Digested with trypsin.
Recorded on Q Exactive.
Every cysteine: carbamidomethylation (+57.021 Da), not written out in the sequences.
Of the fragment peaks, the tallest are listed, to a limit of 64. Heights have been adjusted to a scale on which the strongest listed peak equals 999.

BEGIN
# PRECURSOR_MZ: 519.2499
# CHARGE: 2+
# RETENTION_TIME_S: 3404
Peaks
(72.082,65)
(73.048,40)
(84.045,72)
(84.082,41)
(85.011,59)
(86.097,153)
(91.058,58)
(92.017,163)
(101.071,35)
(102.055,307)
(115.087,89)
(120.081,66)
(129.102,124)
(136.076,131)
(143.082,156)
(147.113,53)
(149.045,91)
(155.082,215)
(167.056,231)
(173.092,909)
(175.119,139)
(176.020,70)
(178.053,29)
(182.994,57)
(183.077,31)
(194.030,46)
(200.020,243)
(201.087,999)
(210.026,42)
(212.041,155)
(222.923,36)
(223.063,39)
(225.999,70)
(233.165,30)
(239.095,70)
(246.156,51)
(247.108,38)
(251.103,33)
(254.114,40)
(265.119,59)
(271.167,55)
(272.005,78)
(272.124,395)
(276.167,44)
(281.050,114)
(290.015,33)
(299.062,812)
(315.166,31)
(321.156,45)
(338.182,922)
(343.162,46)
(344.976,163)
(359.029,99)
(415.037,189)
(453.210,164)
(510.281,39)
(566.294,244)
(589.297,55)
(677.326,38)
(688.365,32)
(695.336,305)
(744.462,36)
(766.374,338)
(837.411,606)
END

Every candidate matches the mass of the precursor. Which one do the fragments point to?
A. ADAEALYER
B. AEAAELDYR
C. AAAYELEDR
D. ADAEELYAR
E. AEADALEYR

AEAAELDYR, labeled B.

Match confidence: firm
Fragment ions:
m/z 84.05: imm(E-H2O)
m/z 86.10: imm(L/I)
m/z 102.06: imm(E)
m/z 115.09: int(AA-CO)
m/z 136.08: imm(Y)
m/z 143.08: int(AA)
m/z 173.09: a_2
m/z 175.12: y_1
m/z 183.08: b_2-H2O
m/z 201.09: b_2
m/z 254.11: b_3-H2O
m/z 272.12: b_3
m/z 315.17: a_4
m/z 321.16: y_2-NH3
m/z 338.18: y_2
m/z 343.16: b_4
m/z 453.21: y_3
m/z 566.29: y_4
m/z 677.33: y_5-H2O
m/z 695.34: y_5
m/z 766.37: y_6
m/z 837.41: y_7